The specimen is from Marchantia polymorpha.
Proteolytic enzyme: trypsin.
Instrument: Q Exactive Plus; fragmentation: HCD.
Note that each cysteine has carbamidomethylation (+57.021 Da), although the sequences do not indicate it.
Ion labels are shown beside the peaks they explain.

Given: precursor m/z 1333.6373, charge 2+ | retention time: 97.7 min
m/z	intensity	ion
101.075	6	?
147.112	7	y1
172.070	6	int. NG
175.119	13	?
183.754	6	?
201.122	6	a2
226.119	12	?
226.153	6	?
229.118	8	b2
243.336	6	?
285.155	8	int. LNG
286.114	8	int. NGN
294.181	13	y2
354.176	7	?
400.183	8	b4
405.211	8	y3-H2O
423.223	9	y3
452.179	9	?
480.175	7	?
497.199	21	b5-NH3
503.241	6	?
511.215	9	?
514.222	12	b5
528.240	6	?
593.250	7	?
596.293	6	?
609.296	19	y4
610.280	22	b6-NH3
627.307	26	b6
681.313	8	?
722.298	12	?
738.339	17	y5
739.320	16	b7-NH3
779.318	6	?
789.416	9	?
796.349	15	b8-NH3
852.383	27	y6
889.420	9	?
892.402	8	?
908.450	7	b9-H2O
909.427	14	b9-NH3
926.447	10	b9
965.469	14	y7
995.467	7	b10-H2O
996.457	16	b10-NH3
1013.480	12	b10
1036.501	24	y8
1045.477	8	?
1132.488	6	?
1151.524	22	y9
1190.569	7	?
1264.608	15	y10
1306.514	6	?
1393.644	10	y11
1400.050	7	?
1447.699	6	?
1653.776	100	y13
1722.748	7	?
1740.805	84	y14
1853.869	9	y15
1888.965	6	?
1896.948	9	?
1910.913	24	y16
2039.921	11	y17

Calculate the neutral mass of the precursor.
Subtract 1.00728 from the m/z and multiply the result by 2: 2665.260 Da.

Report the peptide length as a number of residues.
23 amino acid residues.

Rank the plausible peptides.
DLNGNLEGLSPYELDALNEWEFK (99%)

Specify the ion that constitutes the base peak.
At m/z 1653.776 the ion is y13, which denotes the last 13 residues (PYELDALNEWEFK), charge 1+.

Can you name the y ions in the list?
y1, y2, y3, y4, y5, y6, y7, y8, y9, y10, y11, y13, y14, y15, y16 and y17.

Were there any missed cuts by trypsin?
Missed cleavages: none.